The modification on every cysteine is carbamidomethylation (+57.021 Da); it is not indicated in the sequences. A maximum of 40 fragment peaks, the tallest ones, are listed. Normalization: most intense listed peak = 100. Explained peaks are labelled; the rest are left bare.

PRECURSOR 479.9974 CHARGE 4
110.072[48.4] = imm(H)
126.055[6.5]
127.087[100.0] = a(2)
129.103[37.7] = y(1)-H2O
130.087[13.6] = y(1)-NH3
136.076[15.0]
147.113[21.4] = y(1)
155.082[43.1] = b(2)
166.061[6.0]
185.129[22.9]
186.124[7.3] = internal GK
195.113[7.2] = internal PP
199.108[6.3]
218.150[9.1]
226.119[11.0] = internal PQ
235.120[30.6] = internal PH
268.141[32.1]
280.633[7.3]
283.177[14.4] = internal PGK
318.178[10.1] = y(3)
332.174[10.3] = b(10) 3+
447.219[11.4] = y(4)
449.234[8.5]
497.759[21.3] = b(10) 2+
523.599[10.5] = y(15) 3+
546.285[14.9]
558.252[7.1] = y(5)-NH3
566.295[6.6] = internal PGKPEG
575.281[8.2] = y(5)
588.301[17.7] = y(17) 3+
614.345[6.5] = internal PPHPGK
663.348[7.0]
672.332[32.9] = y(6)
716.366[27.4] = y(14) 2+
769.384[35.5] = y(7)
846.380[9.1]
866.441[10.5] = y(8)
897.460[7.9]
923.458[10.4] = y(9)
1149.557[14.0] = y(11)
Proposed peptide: GPPPHPGKPEGPPPQEGNK
Match probability: 99%
Chemical formula: C85H129N25O26; Calculated monoisotopic mass: 1915.9541 Da; Precursor error: +3.4 ppm; Intensity explained: 79%; Backbone bonds with an ion: 12 of 18; Precursor neutral mass: 1915.960 Da; Residues whose order the peaks leave open: G1-P2, P6-K8, P9-E10, G17-N18

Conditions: organism=Homo sapiens. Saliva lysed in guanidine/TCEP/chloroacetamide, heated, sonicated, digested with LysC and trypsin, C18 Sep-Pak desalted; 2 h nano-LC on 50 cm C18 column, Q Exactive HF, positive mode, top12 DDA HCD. Conditions of this sample: material: stimulated saliva; extract: LysC and trypsin digest; method: nano-LC C18 reversed phase, Q Exactive HF, top12 DDA HCD. Peptide fragmentation: HCD.